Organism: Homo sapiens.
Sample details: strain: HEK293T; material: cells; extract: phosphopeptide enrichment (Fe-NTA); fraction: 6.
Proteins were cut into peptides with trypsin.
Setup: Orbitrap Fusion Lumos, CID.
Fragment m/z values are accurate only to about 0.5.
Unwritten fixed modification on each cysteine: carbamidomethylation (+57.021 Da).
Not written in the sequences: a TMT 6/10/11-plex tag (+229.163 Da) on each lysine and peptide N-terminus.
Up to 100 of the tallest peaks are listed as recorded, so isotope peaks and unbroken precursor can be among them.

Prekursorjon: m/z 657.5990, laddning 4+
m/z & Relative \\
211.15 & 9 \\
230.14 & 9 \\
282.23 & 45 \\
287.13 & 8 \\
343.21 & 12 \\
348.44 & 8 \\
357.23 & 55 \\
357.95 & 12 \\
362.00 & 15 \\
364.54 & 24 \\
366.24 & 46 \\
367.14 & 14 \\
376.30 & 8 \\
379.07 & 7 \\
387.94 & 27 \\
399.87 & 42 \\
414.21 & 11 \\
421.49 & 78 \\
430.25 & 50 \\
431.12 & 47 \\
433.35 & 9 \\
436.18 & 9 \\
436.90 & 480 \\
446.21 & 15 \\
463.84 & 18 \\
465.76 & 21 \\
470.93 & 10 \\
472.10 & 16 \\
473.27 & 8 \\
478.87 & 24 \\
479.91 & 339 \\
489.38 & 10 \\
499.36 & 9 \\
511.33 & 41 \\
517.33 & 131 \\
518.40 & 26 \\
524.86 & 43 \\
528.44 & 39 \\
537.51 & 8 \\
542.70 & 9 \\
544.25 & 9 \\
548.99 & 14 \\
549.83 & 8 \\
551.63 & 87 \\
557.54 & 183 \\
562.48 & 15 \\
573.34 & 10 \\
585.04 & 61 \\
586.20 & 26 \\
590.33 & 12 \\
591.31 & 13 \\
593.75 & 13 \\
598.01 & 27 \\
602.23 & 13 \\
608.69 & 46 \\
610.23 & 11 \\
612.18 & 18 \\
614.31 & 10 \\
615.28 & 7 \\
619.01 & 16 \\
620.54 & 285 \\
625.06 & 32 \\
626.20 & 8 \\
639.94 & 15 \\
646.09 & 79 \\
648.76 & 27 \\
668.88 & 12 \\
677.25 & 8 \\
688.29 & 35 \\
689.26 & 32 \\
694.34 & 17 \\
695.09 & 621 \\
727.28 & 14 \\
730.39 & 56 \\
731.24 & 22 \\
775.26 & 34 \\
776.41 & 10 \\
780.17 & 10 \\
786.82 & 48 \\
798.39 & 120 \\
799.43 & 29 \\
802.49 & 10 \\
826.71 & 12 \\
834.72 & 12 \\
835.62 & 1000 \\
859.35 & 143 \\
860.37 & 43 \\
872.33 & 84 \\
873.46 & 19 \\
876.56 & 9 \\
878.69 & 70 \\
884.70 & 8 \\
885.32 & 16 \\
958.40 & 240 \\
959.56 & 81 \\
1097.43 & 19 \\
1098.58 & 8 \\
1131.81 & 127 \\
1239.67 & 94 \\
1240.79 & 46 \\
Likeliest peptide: EGTLTQVPLAPPPPGAPPS(ph)PAPAR
Match confidence: near certain
Chemical formula: C113[13C]4H189N29[15N]O36P
Calculated monoisotopic mass: 2626.3723 Da
Cleavages seen: 8 of 23
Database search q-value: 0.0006
Protein: Protein PRRC2A (PRRC2A, P48634)
Residues: 1129-1152
Taxon: Homo sapiens
Peak annotations:
  436.90 y8^2
  479.91 b7^2
  511.33 y5
  517.33 b3
  518.40 b3 iso1
  620.54 b10^2
  695.09 y14^2
  730.39 y15^2
  775.26 y7
  776.41 y7 iso1
  835.62 y17^2
  859.35 b6
  860.37 b6 iso1
  872.33 y8
  873.46 y8 iso1
  878.69 b16^2
  958.40 b7
  959.56 b7 iso1
  1239.67 b10
  1240.79 b10 iso1